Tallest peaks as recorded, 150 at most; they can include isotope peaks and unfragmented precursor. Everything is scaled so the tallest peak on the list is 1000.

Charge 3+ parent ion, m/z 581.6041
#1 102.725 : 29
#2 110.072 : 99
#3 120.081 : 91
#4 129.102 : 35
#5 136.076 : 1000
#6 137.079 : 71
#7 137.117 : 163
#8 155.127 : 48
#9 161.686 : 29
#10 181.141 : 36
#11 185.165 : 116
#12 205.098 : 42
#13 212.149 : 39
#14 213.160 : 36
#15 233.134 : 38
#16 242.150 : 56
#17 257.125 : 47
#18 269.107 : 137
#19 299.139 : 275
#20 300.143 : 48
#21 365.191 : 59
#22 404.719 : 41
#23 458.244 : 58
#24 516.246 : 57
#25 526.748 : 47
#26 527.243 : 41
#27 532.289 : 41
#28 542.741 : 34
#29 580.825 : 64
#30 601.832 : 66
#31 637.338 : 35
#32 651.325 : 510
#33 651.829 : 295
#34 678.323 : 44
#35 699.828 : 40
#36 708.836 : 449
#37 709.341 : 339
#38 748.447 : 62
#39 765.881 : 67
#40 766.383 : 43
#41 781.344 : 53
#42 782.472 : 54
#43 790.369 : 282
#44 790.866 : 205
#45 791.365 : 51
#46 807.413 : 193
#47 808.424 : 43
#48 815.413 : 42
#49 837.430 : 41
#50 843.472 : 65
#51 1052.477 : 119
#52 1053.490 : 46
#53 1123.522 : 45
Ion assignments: y1 +R(+6) (181.141), y4 +GYG (458.244), y6 +GY (678.323), y10 (1052.477), y10++ (526.748), y12++ +SR(+6) (651.325), y13++ +D (708.836), y14++ +Y (790.369), y13-H2O++ (699.828), a2 (299.139), imm. Y (136.076), imm. Y 13C (137.079), a2 13C (300.143), y12++ 13C (651.829), y13++ 13C (709.341), y14++ 13C (790.866), y14++ 13C2 (791.365)
Putative peptide: YYDSR(+6)PGGYGYGYGR(+6) (confidence 0.99)
Elemental formula: C67[13C]12H103N21O24
Calculated mass: 1741.7887 Da
Mass error: +1.0 ppm
Share of listed intensity explained: 64%
Cleavages seen: 7 of 14

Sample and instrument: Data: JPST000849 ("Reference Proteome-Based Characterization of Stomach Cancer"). Taxon: Homo sapiens. Sample conditions: strain: SNU-1; material: cells; health: stomach cancer; fraction: fraction 7. The peptides result from digestion with trypsin. Spectra from Q Exactive, fragmentation method HCD.